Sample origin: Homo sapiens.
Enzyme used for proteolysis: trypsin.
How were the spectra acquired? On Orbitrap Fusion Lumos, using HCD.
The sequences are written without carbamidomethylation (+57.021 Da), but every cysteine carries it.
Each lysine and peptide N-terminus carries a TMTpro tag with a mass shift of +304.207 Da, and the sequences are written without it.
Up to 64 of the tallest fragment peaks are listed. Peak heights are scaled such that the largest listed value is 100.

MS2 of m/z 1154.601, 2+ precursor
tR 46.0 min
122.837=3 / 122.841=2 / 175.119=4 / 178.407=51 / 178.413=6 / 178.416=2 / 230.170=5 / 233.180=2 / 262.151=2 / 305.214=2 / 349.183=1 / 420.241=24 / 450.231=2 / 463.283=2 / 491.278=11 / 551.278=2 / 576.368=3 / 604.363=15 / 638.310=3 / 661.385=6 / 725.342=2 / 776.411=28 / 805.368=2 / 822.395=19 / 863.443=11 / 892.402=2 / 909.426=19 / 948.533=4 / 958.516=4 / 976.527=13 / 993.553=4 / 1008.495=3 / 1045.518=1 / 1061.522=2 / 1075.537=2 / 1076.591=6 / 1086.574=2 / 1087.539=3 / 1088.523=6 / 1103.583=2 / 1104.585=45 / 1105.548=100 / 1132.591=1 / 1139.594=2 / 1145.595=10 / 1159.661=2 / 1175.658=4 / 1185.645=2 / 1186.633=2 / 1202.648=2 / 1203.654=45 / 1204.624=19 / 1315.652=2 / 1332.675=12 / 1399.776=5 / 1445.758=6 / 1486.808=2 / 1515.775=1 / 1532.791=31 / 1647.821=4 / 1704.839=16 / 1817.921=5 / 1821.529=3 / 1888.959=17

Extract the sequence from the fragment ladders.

Precursor m/z 1154.601, charge 2+, neutral mass 2307.187 Da.

From a start of water plus a proton (19.018), the y ions read from the C-terminal end:
y1 175.119: +156.101 = R
y2 262.151: +87.032 = S
y3 349.183: +87.032 = S
y4 450.231: +101.048 = T
y5 551.278: +101.047 = T
y6 638.310: +87.032 = S
y7 725.342: +87.032 = S
y8 822.395: +97.053 = P
y9 909.426: +87.031 = S
y10 1008.495: +99.069 = V
y11 1105.548: +97.053 = P
y12 1204.624: +99.076 = V
y13 1332.675: +128.051 = Q
y14 1445.758: +113.083 = L/I
y15 1532.791: +87.033 = S
y16 1647.821: +115.030 = D
y17 1704.839: +57.018 = G
y18 1817.921: +113.082 = L/I
y19 1888.959: +71.038 = A
From the last y ion up to MH+: 419.24 = D with the terminal +304.21

b series, N-terminal residue first, counted from a proton (1.007):
b1 420.241: +419.234 = D with the terminal +304.21
b2 491.278: +71.037 = A
b3 604.363: +113.085 = L/I
b4 661.385: +57.022 = G
b5 776.411: +115.026 = D
b6 863.443: +87.032 = S
b7 976.527: +113.084 = L/I
b8 1104.585: +128.058 = Q
b9 1203.654: +99.069 = V
b11 1399.776: +196.122 = a mass that would fit P + V
b12 1486.808: +87.032 = S

Peptide match DALGDSLQVPVSPSSTTSSR; calc. mass 2307.188 Da. The ladders do not distinguish L from I.

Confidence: high
Explained peaks: y(1) at 175.119, y(2) at 262.151, y(3) at 349.183, y(4) at 450.231, y(5) at 551.278, y(6) at 638.310, y(7) at 725.342, y(8) at 822.395, y(9) at 909.426, y(10) at 1008.495, y(11) at 1105.548, y(12) at 1204.624, y(13) at 1332.675, y(14) at 1445.758, y(15) at 1532.791, y(16) at 1647.821, y(17) at 1704.839, y(18) at 1817.921, y(19) at 1888.959, b(1) at 420.241, b(2) at 491.278, b(3) at 604.363, b(4) at 661.385, b(5) at 776.411, b(6) at 863.443, b(7) at 976.527, b(8) at 1104.585, b(9) at 1203.654, b(11) at 1399.776, b(12) at 1486.808, y(8)-17 at 805.368, y(9)-17 at 892.402, y(11)-17 at 1088.523, y(13)-17 at 1315.652, y(15)-17 at 1515.775, b(7)-18 at 958.516, b(8)-18 at 1086.574, b(9)-18 at 1185.645, b(9)-17 at 1186.633, a(2) at 463.283, a(3) at 576.368, a(7) at 948.533, a(8) at 1076.591, a(9) at 1175.658, precursor-18^2 at 1145.595, cleaved tag at 305.214